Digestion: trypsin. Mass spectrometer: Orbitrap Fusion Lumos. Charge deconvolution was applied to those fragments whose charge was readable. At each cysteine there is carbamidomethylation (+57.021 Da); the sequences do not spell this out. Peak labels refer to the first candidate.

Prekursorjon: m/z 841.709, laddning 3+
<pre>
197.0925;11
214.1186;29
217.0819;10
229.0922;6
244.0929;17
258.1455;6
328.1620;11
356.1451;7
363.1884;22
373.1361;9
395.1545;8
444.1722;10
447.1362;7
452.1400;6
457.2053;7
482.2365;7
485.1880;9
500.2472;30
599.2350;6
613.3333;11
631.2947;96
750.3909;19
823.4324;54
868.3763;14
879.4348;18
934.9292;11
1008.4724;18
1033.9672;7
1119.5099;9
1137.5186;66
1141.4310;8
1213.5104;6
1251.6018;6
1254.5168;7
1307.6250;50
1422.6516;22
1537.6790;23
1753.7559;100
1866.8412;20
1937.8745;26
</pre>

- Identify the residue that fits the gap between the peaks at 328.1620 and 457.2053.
  The interval measures 129.0433 and matches glutamate (E), residue mass 129.0426.

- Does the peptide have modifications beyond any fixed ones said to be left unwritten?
  Negative.

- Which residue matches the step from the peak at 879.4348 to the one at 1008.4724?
  Spacing 129.0376 -> glutamate (E), residue mass 129.0426.

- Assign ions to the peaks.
  363.1884 (y3 +SEK), 500.2472 (y4 +H), 613.3333 (y5 +I), 750.3909 (y6 +H), 879.4348 (y7 +E), 1008.4724 (y8 +E), 1137.5186 (y9 +E), 1307.6250 (y11 +GI), 1422.6516 (y12 +D), 1537.6790 (y13 +D), 1753.7559 (y15 +SE), 1866.8412 (y16 +I), 1937.8745 (y17 +A), 1033.9672 (y18++ +E), 214.1186 (b2 +VN), 328.1620 (b3 +N), 457.2053 (b4 +E), 258.1455 (y2-H2O), 482.2365 (y4-H2O), 1119.5099 (y9-H2O), 868.3763 (y15-H2O++), 197.0925 (b2-NH3), 217.0819 (int(SE)), 229.0922 (int(NN)), 244.0929 (int(NE)), 373.1361 (int(NEE)), 444.1722 (int(NEEA)), 447.1362 (int(SEDD))

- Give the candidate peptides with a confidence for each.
  VNNEEAISEDDGIEEEHIHSEK
Confidence: 99%

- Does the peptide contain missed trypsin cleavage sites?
  None present.